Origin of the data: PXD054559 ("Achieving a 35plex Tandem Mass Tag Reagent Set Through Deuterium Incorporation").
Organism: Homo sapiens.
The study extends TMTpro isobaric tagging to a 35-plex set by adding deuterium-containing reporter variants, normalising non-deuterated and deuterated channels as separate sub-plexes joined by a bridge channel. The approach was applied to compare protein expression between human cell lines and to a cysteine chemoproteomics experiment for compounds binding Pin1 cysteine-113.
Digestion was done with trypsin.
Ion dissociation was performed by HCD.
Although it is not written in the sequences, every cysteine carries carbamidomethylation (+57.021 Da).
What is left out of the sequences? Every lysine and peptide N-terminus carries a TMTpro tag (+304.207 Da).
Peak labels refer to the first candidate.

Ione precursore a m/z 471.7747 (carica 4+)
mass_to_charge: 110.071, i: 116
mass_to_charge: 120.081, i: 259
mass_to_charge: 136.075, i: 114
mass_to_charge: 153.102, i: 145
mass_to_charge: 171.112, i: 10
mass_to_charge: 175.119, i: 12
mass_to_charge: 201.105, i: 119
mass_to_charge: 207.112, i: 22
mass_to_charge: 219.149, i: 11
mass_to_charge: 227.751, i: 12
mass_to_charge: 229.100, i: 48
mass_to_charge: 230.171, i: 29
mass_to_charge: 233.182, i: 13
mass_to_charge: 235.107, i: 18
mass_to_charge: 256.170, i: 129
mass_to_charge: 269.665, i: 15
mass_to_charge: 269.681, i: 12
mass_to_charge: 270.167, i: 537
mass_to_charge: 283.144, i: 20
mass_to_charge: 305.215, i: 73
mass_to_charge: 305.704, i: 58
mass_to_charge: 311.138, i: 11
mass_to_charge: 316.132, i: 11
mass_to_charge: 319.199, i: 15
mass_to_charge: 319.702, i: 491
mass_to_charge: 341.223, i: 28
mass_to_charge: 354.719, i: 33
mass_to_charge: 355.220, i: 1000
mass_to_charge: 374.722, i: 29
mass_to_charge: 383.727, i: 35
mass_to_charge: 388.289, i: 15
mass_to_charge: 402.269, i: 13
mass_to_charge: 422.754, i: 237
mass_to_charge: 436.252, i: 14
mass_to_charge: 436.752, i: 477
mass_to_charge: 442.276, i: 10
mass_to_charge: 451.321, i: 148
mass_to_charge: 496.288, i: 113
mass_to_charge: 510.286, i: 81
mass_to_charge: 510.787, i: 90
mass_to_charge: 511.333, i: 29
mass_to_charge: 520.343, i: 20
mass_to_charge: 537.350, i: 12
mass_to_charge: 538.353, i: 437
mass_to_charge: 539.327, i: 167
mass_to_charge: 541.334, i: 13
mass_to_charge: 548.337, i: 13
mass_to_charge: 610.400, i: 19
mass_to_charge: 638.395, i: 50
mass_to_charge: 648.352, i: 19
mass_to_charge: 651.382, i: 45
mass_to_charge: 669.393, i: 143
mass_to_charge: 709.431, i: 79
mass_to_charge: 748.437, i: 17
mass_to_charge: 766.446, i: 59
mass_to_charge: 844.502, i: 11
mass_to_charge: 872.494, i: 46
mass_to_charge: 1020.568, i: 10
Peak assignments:
| m/z | ion |
|---|---|
| 451.32 | y1 +K |
| 538.35 | y2 +S |
| 269.68 | y2^2 |
| 669.39 | y3 +M |
| 766.45 | y4 +P |
| 383.73 | y4^2 |
| 402.27 | b1 +P |
| 539.33 | b2 +H |
| 270.17 | b2^2 |
| 638.40 | b3 +V |
| 319.70 | b3^2 |
| 709.43 | b4 +A |
| 355.22 | b4^2 |
| 872.49 | b5 +Y |
| 436.75 | b5^2 |
| 510.29 | b6^2 +F |
| 520.34 | y2-H2O |
| 651.38 | y3-H2O |
| 748.44 | y4-H2O |
| 374.72 | y4-H2O^2 |
| 511.33 | a2 |
| 610.40 | a3 |
| 844.50 | a5 |
| 171.11 | VA internal |
| 201.11 | PM-CO internal |
| 207.11 | AY-CO internal |
| 229.10 | PM internal |
| 235.11 | AY internal |
| 283.14 | YF-CO internal |
| 311.14 | YF internal |
| 316.13 | PMS internal |
| 110.07 | immonium H |
| 120.08 | immonium F |
| 136.08 | immonium Y |
| 305.22 | whole tag |
| 510.79 | b6^2+i |
Rank 1: PHVAYFVPMSK [confident, 99%]
Backbone bonds with an ion: 10 of 10
Source protein: Tyrosine--tRNA ligase, cytoplasmic (YARS1, P54577)
Protein positions: 48-58
Species: Homo sapiens
Residues the ladder does not order: none